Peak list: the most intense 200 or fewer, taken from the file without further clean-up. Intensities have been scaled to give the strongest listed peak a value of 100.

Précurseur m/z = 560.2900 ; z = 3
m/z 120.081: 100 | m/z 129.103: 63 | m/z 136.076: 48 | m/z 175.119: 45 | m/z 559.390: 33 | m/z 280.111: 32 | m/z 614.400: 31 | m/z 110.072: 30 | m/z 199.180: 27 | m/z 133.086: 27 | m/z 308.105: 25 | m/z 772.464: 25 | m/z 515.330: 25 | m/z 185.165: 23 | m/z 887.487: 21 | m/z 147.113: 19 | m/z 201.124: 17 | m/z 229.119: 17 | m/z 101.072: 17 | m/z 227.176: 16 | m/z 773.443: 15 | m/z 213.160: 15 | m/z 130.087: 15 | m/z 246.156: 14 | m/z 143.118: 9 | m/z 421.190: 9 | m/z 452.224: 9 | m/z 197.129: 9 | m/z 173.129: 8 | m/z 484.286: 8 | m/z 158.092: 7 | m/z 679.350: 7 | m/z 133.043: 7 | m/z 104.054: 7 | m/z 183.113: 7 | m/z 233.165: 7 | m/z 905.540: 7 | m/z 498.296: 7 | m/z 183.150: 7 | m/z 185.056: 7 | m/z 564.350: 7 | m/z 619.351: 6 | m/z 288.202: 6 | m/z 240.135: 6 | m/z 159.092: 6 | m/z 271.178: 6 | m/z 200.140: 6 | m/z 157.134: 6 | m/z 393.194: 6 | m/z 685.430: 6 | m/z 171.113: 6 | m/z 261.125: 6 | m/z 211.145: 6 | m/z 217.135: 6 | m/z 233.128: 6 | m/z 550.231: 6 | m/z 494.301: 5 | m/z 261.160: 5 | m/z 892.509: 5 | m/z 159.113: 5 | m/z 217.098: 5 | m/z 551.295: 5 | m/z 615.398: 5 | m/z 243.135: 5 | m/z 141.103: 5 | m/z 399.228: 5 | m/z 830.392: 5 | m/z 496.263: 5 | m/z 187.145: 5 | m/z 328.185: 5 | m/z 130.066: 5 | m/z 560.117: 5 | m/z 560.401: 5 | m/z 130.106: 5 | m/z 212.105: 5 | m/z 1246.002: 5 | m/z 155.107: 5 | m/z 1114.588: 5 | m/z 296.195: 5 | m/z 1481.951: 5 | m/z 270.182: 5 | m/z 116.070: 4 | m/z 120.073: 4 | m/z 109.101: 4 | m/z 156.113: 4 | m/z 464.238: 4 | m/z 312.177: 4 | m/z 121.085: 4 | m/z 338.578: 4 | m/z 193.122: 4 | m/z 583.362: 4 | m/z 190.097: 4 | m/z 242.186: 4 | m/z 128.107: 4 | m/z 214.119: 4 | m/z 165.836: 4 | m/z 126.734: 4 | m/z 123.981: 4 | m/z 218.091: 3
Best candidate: C(+57.02)FLEQIDSAVNIIR picked at isotope +1
P(correct): 70%
Runners-up: C(+57.02)FLEQ(+0.98)IDSAVNIIR, probability 20%
Precursor neutral mass: 1677.848 Da (M+1 peak)
Peak identities, taking the likeliest candidate: [(101.072, "imm(Q)"), (120.081, "imm(F)"), (121.085, "imm(F) M+1"), (133.043, "a1"), (158.092, "y1-17"), (175.119, "y1"), (271.178, "y2-17"), (280.111, "a2"), (288.202, "y2"), (308.105, "b2"), (393.194, "a3"), (421.190, "b3"), (498.296, "y4-17"), (515.330, "y4"), (550.231, "b4"), (614.400, "y5"), (615.398, "y5 M+1"), (685.430, "y6"), (772.464, "y7"), (887.487, "y8")]

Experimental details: Species sampled: Homo sapiens. Peptides were generated by digestion with trypsin. Fragmentation was carried out by HCD.